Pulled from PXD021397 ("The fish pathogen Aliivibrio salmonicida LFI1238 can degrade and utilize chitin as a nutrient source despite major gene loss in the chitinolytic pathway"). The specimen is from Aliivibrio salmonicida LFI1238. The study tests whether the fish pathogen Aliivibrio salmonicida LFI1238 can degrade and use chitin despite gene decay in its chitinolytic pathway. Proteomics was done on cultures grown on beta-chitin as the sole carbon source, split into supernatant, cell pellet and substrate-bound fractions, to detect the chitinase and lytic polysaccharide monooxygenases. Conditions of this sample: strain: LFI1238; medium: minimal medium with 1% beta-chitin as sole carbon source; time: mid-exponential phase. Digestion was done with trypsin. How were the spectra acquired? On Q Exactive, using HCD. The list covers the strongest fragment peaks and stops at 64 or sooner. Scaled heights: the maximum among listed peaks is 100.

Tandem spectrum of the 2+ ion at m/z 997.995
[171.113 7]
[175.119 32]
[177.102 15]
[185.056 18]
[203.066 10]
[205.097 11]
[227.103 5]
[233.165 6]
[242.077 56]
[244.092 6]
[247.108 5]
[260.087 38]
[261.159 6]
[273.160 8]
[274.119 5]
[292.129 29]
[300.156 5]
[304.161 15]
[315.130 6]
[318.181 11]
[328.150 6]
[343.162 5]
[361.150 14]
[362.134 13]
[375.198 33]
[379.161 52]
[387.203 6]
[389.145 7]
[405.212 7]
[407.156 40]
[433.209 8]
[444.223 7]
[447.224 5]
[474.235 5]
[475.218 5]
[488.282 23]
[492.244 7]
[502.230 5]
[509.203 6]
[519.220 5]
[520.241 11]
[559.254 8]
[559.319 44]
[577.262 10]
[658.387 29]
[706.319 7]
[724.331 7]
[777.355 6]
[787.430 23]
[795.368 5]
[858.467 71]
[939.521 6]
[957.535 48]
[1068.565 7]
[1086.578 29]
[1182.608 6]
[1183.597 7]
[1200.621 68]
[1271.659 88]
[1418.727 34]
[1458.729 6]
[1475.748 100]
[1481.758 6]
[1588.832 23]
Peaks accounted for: 171.113: int(LG); 175.119: y1; 177.102: int(GF-CO); 185.056: b2-H2O; 203.066: b2; 205.097: int(GF); 233.165: int(FL-CO); 242.077: b3-H2O; 244.092: int(NE); 260.087: b3; 261.159: int(FL); 274.119: int(SGF-H2O); 292.129: int(SGF); 300.156: int(EVA); 304.161: y2; 315.130: int(ANE); 318.181: int(GFL); 343.162: int(NEV); 375.198: y3; 379.161: a4; 389.145: b4-H2O; 405.212: int(SGFL); 407.156: b4; 488.282: y4; 492.244: a5; 502.230: b5-H2O; 520.241: b5; 559.254: b6-H2O; 559.319: y5; 577.262: b6; 658.387: y6; 706.319: b7-H2O; 724.331: b7; 777.355: b8-H2O; 787.430: y7; 795.368: b8; 858.467: y8; 939.521: y9-H2O; 957.535: y9; 1068.565: y10-H2O; 1086.578: y10; 1182.608: y11-H2O; 1183.597: y11-NH3; 1200.621: y11; 1271.659: y12; 1418.727: y13; 1458.729: y14-NH3; 1475.748: y14; 1588.832: y15
What it could be:
1. DSGFLGFANEVAEVALAER	almost certain, 99%
Mods: none; Molecular formula: C88H135N23O30; Share of listed intensity explained: 91%; Backbone bonds with an ion: 17 of 18; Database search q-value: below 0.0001; Protein: Elongation factor Ts (tsf, B6EK56); Position in protein: 86-104; Organism: Aliivibrio salmonicida; Stretches of unproven order: D1-S2